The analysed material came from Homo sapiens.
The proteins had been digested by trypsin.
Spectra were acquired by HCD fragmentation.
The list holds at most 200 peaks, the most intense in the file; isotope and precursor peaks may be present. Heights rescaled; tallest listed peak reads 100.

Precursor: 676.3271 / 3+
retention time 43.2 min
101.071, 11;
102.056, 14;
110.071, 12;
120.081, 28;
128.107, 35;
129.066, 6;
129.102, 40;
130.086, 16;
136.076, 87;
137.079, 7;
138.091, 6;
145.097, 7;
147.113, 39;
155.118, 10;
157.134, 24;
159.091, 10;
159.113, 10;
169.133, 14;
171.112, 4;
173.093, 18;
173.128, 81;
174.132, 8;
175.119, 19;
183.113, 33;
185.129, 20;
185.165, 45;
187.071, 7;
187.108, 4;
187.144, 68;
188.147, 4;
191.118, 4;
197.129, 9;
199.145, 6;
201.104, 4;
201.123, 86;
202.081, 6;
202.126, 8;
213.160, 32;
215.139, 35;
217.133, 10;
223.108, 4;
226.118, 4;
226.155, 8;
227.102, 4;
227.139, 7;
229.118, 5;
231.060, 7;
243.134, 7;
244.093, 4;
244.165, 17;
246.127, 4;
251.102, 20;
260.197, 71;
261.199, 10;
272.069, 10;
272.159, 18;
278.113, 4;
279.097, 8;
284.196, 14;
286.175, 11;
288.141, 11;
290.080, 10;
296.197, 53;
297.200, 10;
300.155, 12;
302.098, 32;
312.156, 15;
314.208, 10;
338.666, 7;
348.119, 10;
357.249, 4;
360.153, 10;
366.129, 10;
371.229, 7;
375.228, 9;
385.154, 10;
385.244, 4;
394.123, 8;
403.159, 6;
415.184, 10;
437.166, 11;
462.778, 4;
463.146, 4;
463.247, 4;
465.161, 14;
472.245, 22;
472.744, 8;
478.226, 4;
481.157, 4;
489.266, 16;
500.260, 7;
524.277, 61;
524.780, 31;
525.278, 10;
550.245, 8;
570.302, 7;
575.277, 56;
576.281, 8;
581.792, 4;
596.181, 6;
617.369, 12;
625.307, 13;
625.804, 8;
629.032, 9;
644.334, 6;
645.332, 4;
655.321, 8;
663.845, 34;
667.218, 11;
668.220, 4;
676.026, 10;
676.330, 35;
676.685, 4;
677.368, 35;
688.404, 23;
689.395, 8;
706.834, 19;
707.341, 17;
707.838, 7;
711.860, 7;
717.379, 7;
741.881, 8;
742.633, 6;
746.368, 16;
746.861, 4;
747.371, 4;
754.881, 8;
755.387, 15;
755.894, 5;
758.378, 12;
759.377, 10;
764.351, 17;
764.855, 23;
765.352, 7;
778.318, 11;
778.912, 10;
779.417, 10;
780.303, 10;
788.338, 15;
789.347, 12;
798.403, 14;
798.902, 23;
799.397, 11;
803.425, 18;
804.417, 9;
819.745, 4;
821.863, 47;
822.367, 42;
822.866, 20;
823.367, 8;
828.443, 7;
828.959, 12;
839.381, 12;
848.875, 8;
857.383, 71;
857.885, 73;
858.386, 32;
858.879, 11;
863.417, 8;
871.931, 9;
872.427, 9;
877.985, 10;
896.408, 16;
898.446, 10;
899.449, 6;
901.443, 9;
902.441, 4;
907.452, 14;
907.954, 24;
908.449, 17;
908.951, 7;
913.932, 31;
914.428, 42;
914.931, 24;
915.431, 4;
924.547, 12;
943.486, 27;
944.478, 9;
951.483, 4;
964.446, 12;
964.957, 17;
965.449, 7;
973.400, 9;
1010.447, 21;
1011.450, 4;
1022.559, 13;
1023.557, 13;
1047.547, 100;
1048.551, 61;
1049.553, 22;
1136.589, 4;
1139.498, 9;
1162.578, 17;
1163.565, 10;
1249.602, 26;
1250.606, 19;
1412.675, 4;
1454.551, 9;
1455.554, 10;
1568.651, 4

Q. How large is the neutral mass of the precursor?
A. Computed: 2025.959 Da. Method: (m/z − 1.00728) × 3.

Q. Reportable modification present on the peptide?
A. None.

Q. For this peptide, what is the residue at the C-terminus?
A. It is lysine (K).

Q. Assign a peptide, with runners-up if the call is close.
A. VTIADDYSDPFDAKNDLK
Match probability: 0.99
Not ruled out: nothing close

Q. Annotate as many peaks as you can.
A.
120.081 imm F
129.102 y1-H2O
130.086 y1-NH3
136.076 imm Y
137.079 imm Y isotope
147.113 y1
157.134 internal IA-CO
173.128 a2
174.132 a2 isotope
183.113 b2-H2O
185.129 internal IA
187.071 internal AD
187.144 internal TI-CO
188.147 internal TI-CO isotope
197.129 internal TI-H2O
201.123 b2
202.126 b2 isotope
215.139 internal TI
223.108 internal YS-CO
229.118 internal DL
231.060 internal DD
251.102 internal YS
260.197 y2
261.199 y2 isotope
279.097 internal DY
286.175 internal TIA
296.197 b3-H2O
297.200 b3-H2O isotope
300.155 internal IAD
302.098 internal ADD
314.208 b3
348.119 internal DYS-H2O
357.249 a4
360.153 internal DPF
366.129 internal DYS
375.228 y3
385.244 b4
394.123 internal DDY
415.184 internal IADD
465.161 internal ADDY
472.245 y4-NH3
481.157 internal DDYS
489.266 y4
524.277 y9++
524.780 y9++ isotope
525.278 y9++ 2nd isotope
581.792 y10++
617.369 y5
625.307 y11++
625.804 y11++ isotope
688.404 y6
706.834 y12++
707.341 y12++ isotope
707.838 y12++ 2nd isotope
764.351 y13++
764.855 y13++ isotope
765.352 y13++ 2nd isotope
803.425 y7
821.863 y14++
822.367 y14++ isotope
822.866 y14++ 2nd isotope
823.367 y14++ 3rd isotope
848.875 y15-NH3++
857.383 y15++
857.885 y15++ isotope
858.386 y15++ 2nd isotope
913.932 y16++
914.428 y16++ isotope
914.931 y16++ 2nd isotope
915.431 y16++ 3rd isotope
964.446 y17++
1047.547 y9
1048.551 y9 isotope
1049.553 y9 2nd isotope
1162.578 y10
1249.602 y11
1250.606 y11 isotope
1412.675 y12

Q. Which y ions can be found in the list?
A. y1, y2, y3, y4, y5, y6, y7, y9, y10, y11, y12, y13, y14, y15, y16 and y17.